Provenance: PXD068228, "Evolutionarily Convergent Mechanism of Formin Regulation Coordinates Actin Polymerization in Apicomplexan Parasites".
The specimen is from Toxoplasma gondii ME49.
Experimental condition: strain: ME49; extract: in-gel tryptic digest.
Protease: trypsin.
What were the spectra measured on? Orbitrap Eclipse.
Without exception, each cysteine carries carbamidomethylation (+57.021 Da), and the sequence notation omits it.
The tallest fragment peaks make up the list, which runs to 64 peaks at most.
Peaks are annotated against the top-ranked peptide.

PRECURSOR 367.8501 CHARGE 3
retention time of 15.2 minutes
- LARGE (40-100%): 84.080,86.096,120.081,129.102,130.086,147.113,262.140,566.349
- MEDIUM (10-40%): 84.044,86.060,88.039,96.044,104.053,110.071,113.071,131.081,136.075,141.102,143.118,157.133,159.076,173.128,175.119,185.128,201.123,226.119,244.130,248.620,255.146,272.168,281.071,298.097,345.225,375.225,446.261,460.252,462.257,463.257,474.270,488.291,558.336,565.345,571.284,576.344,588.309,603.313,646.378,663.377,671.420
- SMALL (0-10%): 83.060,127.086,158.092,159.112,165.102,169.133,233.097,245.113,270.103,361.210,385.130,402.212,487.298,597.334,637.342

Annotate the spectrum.
147.113 y1; 262.140 y2; 375.225 y3; 446.261 y4; 646.378 y6; 159.076 b2; 129.102 y1-H2O; 130.086 y1-NH3; 244.130 y2-H2O; 245.113 y2-NH3; 131.081 a2; 385.130 int(CHS); 84.080 imm K-NH3; 86.096 imm L/I; 88.039 imm D; 110.071 imm H

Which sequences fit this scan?
GTCHSIAIDK 99%

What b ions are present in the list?
b2.